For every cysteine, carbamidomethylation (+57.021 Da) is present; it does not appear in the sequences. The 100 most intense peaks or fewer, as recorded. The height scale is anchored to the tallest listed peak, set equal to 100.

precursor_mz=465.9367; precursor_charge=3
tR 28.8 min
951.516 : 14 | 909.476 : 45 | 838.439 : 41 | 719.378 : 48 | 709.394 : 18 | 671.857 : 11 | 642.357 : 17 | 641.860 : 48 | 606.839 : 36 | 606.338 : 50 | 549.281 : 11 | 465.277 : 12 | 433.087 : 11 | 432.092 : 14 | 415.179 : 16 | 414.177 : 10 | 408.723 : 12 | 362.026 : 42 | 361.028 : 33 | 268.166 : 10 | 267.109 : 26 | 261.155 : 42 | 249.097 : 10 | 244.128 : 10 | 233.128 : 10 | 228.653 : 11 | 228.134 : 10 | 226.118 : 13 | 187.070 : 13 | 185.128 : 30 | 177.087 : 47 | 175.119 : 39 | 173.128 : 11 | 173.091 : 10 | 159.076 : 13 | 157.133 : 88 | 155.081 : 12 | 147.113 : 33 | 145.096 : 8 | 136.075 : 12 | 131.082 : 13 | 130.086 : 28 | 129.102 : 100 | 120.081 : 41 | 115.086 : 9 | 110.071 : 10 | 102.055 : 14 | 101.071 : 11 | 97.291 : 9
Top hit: LAGLRPVADEINK
Chance of being right: 0.90
Mods: none; Theoretical neutral mass: 1394.7882 Da; Matched intensity: 45%; Bonds covered: 4 of 12; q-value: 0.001; Protein: ABC transporter, ATP-binding protein (CCNA_01586, A0A0H3C8C0); Position in protein: 106-118; Observed mass: 1394.788 Da; Order not fixed by the main ion series: G3-I11
Fragment matches: y1-H2O = 129.102 | a2 = 157.133 | y11(2+) = 606.338 | y12(2+) = 641.860 | y2 = 261.155 | y11(2+)+i = 606.839 | y1 = 147.113 | b2 = 185.128 | y1-NH3 = 130.086 | y12(2+)+i = 642.357 | internal VADE = 415.179 | imm. E = 102.055 | y2(2+) = 131.082 | internal PVA = 268.166 | y2-NH3 = 244.128

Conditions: The sample originates from Caulobacter vibrioides. The sample: strain: NA1000 derivative; material: cells; extract: anti-FLAG co-immunoprecipitation after formaldehyde crosslinking. The proteins were cleaved with trypsin. Fragmentation was carried out by HCD, with Q Exactive Plus as the instrument.